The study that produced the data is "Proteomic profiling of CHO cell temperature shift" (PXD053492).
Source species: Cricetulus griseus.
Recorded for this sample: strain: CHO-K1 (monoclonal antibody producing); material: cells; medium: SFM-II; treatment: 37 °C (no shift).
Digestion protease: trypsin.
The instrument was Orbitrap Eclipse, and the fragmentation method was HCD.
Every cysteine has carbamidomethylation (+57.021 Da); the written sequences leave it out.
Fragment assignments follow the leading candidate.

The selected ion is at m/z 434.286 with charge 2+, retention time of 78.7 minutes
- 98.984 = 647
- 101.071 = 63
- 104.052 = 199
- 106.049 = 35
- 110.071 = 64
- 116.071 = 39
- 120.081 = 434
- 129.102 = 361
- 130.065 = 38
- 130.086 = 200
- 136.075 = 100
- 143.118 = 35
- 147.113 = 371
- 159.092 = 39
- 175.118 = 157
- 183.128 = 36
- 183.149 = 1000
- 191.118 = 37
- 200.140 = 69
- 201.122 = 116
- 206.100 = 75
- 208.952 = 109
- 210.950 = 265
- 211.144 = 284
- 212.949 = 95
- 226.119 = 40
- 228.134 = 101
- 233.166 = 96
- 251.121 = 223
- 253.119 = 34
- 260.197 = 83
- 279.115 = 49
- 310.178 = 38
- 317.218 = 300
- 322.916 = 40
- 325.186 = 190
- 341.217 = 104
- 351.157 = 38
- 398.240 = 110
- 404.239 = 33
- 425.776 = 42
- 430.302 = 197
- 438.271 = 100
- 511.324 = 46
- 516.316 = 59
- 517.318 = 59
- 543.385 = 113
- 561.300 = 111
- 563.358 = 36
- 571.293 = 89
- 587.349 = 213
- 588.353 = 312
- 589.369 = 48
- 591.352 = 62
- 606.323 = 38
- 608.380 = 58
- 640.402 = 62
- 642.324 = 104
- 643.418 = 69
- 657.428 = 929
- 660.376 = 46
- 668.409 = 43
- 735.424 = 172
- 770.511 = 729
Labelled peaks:
147.11: y1
260.20: y2
317.22: y3
430.30: y4
543.39: y5
657.43: y6
770.51: y7
211.14: b2
325.19: b3
438.27: b4
608.38: b6
129.10: y1-H2O
130.09: y1-NH3
640.40: y6-NH3
591.35: b6-NH3
183.15: a2
425.78: parent-NH3(2+)
200.14: int LN-CO
228.13: int LN
341.22: int LNL
398.24: int NLIG
Plausible peptides: {"PLNLIGLK": 0.99}
Modified residues: none; Monoisotopic mass: 866.5589 Da; Bond coverage: 7 of 7; Observed mass: 866.557 Da; Cleavage: one end was not made by the enzyme